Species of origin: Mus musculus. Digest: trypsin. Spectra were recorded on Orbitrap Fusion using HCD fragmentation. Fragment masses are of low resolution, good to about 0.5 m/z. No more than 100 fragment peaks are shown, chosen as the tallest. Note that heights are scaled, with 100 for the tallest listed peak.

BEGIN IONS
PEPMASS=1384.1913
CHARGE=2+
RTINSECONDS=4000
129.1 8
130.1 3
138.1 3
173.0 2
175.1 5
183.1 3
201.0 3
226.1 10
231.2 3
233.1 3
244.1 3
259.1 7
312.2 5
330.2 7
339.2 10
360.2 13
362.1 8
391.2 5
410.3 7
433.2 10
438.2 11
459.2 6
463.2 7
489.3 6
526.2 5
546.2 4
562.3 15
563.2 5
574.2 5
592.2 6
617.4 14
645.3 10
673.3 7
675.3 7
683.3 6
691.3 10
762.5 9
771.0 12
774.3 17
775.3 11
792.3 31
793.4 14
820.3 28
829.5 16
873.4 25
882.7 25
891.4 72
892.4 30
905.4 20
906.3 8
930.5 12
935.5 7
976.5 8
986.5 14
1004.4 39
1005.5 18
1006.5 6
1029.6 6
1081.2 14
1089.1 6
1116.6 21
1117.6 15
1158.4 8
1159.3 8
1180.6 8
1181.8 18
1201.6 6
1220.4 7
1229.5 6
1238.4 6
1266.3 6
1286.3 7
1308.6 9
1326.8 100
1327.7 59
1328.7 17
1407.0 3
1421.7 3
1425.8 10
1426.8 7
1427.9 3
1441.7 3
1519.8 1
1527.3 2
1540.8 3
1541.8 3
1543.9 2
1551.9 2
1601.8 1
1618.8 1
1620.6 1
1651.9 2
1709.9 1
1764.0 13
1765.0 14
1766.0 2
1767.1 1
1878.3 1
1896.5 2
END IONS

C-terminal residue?
Lysine (K).

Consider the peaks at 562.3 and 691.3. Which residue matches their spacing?
It works out to 129.0, which fits glutamate (E) (residue mass 129.0).

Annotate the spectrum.
1326.8 = y12 | 891.4 = b8 | 1327.7 = y12 isotope | 1004.4 = b9 | 792.3 = a7 | 892.4 = b8 isotope | 820.3 = b7 | 882.7 = y16++ | 873.4 = b8-H2O | 1116.6 = y10 | 1005.5 = b9 isotope | 829.5 = y7 | 1117.6 = y10 isotope | 562.3 = b5 | 986.5 = b9-H2O | 617.4 = y5 | 1765.0 = y16 isotope | 1764.0 = y16 | 360.2 = y3 | 930.5 = y8 | 691.3 = b6 | 1425.8 = y13 | 129.1 = y1-H2O | 976.5 = a9 | 673.3 = b6-H2O | 1426.8 = y13 isotope | 330.2 = b3 | 1229.5 = b11 | 489.3 = y4 | 1201.6 = a11 | 459.2 = b4 | 563.2 = b5 isotope | 312.2 = b3-H2O | 183.1 = b2-H2O | 201.0 = b2 | 1441.7 = b13 | 173.0 = a2 | 1651.9 = b15

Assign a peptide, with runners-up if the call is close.
VTEECEEAIPQLVPIGETPDKENVK
Match probability: 99%

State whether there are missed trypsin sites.
Missed cleavage count: 1; located after K21.

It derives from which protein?
Ribosomal L1 domain-containing protein 1 (Rsl1d1, Q8BVY0), residues 343 to 367.

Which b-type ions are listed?
b2, b3, b4, b5, b6, b7, b8, b9, b11, b13 and b15.

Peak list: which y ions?
y3, y4, y5, y7, y8, y10, y12, y13 and y16.